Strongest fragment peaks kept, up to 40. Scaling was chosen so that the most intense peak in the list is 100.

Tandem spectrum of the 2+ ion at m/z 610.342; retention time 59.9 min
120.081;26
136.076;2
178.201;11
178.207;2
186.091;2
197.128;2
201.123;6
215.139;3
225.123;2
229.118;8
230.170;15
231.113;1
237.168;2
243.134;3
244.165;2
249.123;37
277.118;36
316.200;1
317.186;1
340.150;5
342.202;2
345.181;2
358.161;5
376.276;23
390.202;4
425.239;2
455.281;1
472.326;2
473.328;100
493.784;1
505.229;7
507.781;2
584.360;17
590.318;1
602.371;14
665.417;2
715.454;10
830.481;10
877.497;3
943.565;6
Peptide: FELDIEPK[TMT6plex]
Est. probability: 99%
Molecular formula: C54[13C]4H91N10[15N]O17
Share of listed intensity explained: 88%
Bond coverage: 6 of 7
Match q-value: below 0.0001
Source protein: Membralin (Tmem259, Q8CIV2)
Position in protein: 161-168
Protein's organism: Mus musculus
Residues the ladder does not order: F1-E2
Peak labels:
120.081	immonium F
201.123	int(LD-CO)
215.139	int(EL-CO)
225.123	int(EL-H2O)
229.118	int(LD)
230.170	cleaved tag
243.134	int(EL)
249.123	a2
277.118	b2
340.150	int(ELD-H2O)
342.202	int(LDI)
358.161	int(ELD)
376.276	y1
390.202	b3
473.328	y2
505.229	b4
584.360	y3-H2O
602.371	y3
715.454	y4
830.481	y5
943.565	y6

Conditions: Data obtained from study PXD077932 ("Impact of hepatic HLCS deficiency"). Sampled organism(s): Mus musculus. The proteins underwent trypsin digestion. Fragmentation was carried out by HCD, with Orbitrap Fusion Lumos as the instrument.